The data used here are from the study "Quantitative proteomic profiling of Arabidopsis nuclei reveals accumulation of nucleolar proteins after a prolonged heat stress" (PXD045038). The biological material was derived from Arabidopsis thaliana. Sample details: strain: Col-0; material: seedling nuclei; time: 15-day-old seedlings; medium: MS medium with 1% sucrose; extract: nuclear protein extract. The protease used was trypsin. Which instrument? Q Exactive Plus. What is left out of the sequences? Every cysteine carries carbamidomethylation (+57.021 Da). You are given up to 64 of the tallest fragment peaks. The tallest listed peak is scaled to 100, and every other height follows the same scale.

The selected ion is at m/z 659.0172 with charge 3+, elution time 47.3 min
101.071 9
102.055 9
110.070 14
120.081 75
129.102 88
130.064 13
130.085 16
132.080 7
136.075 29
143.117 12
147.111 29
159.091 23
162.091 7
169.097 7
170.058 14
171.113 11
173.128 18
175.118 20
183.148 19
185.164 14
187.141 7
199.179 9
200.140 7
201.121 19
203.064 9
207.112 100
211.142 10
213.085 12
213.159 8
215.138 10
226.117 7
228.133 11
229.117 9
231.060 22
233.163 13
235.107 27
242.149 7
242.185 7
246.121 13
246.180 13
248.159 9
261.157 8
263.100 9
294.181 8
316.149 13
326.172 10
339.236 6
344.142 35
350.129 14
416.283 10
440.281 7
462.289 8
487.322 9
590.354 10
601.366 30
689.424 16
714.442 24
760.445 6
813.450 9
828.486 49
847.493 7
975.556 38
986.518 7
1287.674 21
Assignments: y1 = 147.111, y2 = 248.159, y4 = 462.289, y5 = 590.354, y6 = 689.424, y7 = 760.445, y8 = 847.493, y12 = 1287.674, y15^2+ = 813.450, b2 = 235.107, b3 = 350.129, y1-18 = 129.102, y1-17 = 130.085, a2 = 207.112, internal-IDS = 316.149, internal-DPI = 326.172, internal-PIK = 339.236, imm. Q = 101.071, imm. F = 120.081
Candidate: SFDPIKPDIDSAVQTLTK
Est. probability: 99%
Other candidates: none in contention
Formula: C88H143N21O30
Calculated monoisotopic mass: 1974.0310 Da
Precursor mass error: -0.6 ppm
Intensity explained: 42%
Precursor neutral mass: 1974.030 Da
Order not shown by the fragments: S1-F2, P4-K6, P7-D10, T15-L16
Looks chimeric with: DDLFNINAGIVK (2+, m/z 659.85): b2 = 231.060, y2 = 246.180, b3 = 344.142, y4 = 416.283, y5 = 487.322, y6 = 601.366, y8 = 828.486, y9 = 975.556